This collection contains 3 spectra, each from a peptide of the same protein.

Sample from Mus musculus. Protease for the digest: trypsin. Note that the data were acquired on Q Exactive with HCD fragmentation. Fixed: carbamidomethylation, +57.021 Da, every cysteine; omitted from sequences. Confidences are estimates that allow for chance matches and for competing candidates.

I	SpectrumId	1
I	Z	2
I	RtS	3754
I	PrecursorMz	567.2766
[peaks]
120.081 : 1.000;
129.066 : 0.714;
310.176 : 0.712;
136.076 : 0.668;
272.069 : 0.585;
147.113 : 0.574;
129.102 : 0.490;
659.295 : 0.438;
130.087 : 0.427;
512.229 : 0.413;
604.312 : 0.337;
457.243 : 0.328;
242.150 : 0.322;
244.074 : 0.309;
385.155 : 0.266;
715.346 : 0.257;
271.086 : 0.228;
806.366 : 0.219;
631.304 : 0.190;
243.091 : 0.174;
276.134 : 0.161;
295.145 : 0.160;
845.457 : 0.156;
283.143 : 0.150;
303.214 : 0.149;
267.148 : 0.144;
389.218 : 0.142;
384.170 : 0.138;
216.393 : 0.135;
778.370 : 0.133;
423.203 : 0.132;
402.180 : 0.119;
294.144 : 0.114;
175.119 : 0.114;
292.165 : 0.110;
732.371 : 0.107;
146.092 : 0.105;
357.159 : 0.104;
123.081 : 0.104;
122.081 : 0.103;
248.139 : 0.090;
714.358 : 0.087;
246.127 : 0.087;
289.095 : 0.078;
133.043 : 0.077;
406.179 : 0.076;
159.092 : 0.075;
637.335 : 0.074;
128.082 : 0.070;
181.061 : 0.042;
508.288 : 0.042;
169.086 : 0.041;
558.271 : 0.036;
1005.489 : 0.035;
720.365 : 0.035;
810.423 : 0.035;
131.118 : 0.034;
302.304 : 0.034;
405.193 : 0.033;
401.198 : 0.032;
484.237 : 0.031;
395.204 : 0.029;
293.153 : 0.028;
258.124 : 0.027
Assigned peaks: imm. F = 120.081, y2 = 310.176, imm. Y = 136.076, b2-NH3 = 272.069, y1 = 147.113, y1-H2O = 129.102, b5-H2O = 659.295, y1-NH3 = 130.087, b4-H2O = 512.229, y4 = 604.312, y3 = 457.243, internal LQ = 242.150, b3-NH3 = 385.155, y5-NH3 = 715.346, b2-H2O = 271.086, b6-H2O = 806.366, internal QF = 276.134, internal FF = 295.145, y6 = 845.457, internal FF-CO = 267.148, internal LQF = 389.218, b3-H2O = 384.170, internal QFF = 423.203, b3 = 402.180, y4-NH3++ = 294.144, y2-H2O = 292.165, y5 = 732.371, internal QF-CO = 248.139, b2 = 289.095, imm. C(cam) = 133.043, precursor-H2O++ = 558.271, y7 = 1005.489, y2-NH3 = 293.153
What it could be:
1. QCLQFFYK (0.99)

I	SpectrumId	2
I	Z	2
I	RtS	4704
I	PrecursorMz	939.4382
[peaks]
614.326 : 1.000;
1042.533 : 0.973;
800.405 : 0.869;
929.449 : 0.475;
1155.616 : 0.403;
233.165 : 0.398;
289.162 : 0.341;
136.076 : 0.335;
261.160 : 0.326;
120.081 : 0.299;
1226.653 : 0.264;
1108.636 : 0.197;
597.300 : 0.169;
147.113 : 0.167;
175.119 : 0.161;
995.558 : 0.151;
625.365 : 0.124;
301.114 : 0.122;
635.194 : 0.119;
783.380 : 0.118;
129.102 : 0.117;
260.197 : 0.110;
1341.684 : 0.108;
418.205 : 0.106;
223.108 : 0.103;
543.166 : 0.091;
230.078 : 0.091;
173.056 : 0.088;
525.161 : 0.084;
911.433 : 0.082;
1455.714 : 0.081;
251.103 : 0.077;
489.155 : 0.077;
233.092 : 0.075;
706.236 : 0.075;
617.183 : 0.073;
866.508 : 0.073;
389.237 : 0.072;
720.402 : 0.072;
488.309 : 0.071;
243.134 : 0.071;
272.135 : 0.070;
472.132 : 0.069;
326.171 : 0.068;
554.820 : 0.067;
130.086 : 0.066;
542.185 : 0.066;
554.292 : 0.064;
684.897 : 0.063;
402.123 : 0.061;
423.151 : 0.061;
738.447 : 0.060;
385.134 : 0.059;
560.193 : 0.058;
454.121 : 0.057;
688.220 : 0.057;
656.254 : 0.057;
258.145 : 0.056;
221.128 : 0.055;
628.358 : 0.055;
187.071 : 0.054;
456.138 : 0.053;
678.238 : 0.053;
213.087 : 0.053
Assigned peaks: y5 = 614.326, y8 = 1042.533, y6 = 800.405, y7 = 929.449, y9 = 1155.616, y2 = 289.162, imm. Y = 136.076, y10 = 1226.653, y5-NH3 = 597.300, y1 = 175.119, internal NDA = 301.114, b6-NH3 = 635.194, y6-NH3 = 783.380, y11 = 1341.684, y3 = 418.205, a2 = 223.108, internal DN = 230.078, internal GD = 173.056, y7-H2O = 911.433, y12 = 1455.714, b2 = 251.103, b2-H2O = 233.092, b7-NH3 = 706.236, internal LE = 243.134, y2-NH3 = 272.135, internal PVE = 326.171, internal GDND = 402.123, b4 = 423.151, internal DA = 187.071
What it could be:
1. YSGDNDAILEWPVENR (0.99)

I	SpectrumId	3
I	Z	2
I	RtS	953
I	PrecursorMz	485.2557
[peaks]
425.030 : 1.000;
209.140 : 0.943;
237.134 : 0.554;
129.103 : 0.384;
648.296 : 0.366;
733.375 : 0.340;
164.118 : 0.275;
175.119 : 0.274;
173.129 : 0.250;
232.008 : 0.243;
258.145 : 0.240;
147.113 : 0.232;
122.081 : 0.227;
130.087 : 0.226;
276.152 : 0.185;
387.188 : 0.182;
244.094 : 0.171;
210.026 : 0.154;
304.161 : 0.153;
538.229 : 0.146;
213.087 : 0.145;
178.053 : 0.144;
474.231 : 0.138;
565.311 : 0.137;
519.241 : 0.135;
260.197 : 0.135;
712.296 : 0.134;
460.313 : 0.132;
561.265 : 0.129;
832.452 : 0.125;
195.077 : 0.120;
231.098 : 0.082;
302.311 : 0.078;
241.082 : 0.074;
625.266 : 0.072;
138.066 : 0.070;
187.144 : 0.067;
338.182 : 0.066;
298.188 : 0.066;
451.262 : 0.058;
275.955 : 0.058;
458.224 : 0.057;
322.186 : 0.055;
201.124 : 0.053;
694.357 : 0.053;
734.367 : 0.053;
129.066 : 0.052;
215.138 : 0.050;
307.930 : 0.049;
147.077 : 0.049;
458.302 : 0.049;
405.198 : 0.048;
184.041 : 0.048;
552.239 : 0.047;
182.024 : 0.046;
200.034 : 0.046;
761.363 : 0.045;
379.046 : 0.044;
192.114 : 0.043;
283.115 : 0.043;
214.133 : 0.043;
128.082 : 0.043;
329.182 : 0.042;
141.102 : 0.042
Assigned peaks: a2 = 209.140, b2 = 237.134, y1-H2O = 129.103, y6 = 733.375, y2-H2O = 258.145, y1 = 147.113, y1-NH3 = 130.087, y2 = 276.152, y3-H2O = 387.188, b5 = 565.311, y4 = 519.241, y7 = 832.452, b3 = 338.182, b4 = 451.262, internal TLNE = 458.224, b6 = 694.357, y3 = 405.198, internal TLN = 329.182
What it could be:
1. HVTLNEEK (0.99)

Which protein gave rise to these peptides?
Meprin A subunit alpha (Mep1a, P28825).

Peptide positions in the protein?
QCLQFFYK (341-348), HVTLNEEK (391-398), YSGDNDAILEWPVENR (490-505).

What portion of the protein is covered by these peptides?
32 of 747 residues covered (4%).